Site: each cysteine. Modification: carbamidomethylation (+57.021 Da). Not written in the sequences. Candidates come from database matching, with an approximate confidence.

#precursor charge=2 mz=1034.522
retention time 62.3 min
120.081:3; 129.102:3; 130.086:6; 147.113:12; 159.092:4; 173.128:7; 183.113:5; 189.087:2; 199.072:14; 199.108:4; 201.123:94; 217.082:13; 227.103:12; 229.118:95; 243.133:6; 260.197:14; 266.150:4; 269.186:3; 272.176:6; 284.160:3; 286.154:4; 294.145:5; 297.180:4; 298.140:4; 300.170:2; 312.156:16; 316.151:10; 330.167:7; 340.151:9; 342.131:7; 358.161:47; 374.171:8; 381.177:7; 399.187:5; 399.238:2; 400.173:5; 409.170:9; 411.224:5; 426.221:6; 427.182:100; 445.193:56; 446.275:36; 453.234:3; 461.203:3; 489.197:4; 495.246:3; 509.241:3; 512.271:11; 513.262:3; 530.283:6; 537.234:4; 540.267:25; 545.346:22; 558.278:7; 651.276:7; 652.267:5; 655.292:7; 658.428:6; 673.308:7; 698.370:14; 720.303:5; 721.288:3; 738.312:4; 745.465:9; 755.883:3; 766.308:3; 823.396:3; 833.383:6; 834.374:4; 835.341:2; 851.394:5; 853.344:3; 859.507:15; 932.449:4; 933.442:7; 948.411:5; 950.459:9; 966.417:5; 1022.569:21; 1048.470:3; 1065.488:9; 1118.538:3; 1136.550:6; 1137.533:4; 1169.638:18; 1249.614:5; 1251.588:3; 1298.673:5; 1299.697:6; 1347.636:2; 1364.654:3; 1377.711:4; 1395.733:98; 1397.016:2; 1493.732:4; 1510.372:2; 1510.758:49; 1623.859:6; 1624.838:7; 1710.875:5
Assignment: DLESIDPEFYNSIVWIK
Conf.: 0.99
Other contenders: none in contention
Modifications: none
Matched intensity: 80%
Bond coverage: 15 of 16
Source protein: NEDD4-like E3 ubiquitin-protein ligase WWP2 (WWP2, O00308)
Stretches of unproven order: D1-L2
What each peak is: {"immonium F": 120.08, "y1-H2O": 129.10, "y1-NH3": 130.09, "y1": 147.11, "immonium W": 159.09, "int(ES-CO)": 189.09, "int(ES-H2O)": 199.07, "int(PE-CO)": 199.11, "a2": 201.12, "int(ES)": 217.08, "int(PE)": 227.10, "b2": 229.12, "int(LE)": 243.13, "y2": 260.20, "int(WI-CO)": 272.18, "int(VW)": 286.15, "int(SID-H2O)": 298.14, "int(WI)": 300.17, "int(SID)": 316.15, "a3": 330.17, "b3-H2O": 340.15, "int(DPE)": 342.13, "b3": 358.16, "int(PEF)": 374.17, "int(IVW)": 399.24, "b4-H2O": 427.18, "b4": 445.19, "y3": 446.28, "int(DPEF)": 489.20, "a5": 530.28, "int(PEFY)": 537.23, "b5-H2O": 540.27, "y4": 545.35, "b5": 558.28, "int(PEFYN)": 651.28, "b6-H2O": 655.29, "y5": 658.43, "b6": 673.31, "y11^2": 698.37, "int(PEFYNS)": 738.31, "y6": 745.47, "y12^2": 755.88, "y7": 859.51, "y8": 1022.57, "y9": 1169.64, "y10": 1298.67, "y11-H2O": 1377.71, "y11": 1395.73, "y12-NH3": 1493.73, "y12": 1510.76, "y14": 1710.88}

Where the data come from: This sample is of Homo sapiens origin. For digestion, trypsin was used. Fragmentation technique: HCD.